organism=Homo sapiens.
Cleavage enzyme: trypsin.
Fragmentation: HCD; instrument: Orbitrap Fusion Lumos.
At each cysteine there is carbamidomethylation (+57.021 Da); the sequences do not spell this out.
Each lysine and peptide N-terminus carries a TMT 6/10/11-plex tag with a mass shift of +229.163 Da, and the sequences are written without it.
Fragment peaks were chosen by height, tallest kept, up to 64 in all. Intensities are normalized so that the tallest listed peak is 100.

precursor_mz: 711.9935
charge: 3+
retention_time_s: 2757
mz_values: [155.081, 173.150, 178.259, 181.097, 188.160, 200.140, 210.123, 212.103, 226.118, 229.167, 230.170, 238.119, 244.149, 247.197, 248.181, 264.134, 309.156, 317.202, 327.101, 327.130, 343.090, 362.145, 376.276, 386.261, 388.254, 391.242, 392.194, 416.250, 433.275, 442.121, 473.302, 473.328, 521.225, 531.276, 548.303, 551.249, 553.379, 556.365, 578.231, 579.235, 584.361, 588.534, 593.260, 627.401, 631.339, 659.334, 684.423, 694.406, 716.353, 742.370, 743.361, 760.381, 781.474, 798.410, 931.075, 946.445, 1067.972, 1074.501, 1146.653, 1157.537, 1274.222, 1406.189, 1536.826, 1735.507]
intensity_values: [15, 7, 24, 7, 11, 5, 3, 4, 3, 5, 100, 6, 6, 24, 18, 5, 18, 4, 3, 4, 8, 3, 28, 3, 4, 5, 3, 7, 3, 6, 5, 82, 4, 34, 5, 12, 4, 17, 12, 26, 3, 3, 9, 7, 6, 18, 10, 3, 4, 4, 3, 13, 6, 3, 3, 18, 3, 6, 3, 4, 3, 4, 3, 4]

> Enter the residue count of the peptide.
Number of residues: 14.

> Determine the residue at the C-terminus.
It is lysine (K).

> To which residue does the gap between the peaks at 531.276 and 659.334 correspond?
Observed 128.058, residue mass 128.059, matched to glutamine (Q).

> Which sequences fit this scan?
- WDQTADQT[+79.9663]PGAT[+79.9663]PK (confidence 99%)

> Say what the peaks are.
int PGA = 226.118; intact tag = 230.170; y1 = 376.276; a1 = 388.254; y6-H3PO4++ = 391.242; b1 = 416.250; y2 = 473.328; b2 = 531.276; y3-H3PO4 = 556.365; y4-H3PO4 = 627.401; a3 = 631.339; b3 = 659.334; y5-H3PO4 = 684.423; b4-H2O = 742.370; b4-NH3 = 743.361; b4 = 760.381; y6-H3PO4 = 781.474; b6 = 946.445; b7 = 1074.501; b8-H3PO4 = 1157.537

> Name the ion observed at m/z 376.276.
The peak at m/z 376.276 is the ion y1, which here means the last residue (K), charge 1+.